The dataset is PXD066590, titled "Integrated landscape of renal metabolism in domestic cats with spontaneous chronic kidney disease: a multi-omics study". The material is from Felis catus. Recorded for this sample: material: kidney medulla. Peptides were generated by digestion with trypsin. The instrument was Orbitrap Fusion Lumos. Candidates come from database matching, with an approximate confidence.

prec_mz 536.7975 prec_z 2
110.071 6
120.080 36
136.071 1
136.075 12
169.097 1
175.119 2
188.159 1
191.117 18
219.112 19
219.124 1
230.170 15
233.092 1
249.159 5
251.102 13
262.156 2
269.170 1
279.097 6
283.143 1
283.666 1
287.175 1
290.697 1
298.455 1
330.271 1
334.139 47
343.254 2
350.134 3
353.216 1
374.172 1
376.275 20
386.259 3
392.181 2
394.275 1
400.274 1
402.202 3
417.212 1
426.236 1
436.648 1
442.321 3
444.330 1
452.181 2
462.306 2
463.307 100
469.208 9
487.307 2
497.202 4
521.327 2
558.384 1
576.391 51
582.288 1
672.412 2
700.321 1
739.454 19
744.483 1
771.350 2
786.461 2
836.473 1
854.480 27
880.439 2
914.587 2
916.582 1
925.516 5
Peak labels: 120.080 is imm. F | 136.075 is imm. Y | 191.117 is a2 | 219.112 is b2 | 230.170 is intact tag | 251.102 is int. DY-CO | 279.097 is int. DY | 334.139 is b3 | 350.134 is int. ADY | 376.275 is y1 | 392.181 is int. DYI | 463.307 is y2 | 469.208 is a4 | 497.202 is b4 | 558.384 is y3-H2O | 576.391 is y3 | 739.454 is y4 | 836.473 is y5-H2O | 854.480 is y5 | 925.516 is y6
Best candidate: FADYISK[+229.1629], probability 99%
Modifications: a TMT 6/10/11-plex tag on K7; Formula: C48[13C]4H78N9[15N]O14; Matched intensity: 85%; Backbone bonds with an ion: 6 of 6; From protein: PRA1 family protein (ARL6IP5, A0ABI7W5B2); Order not fixed by the main ion series: none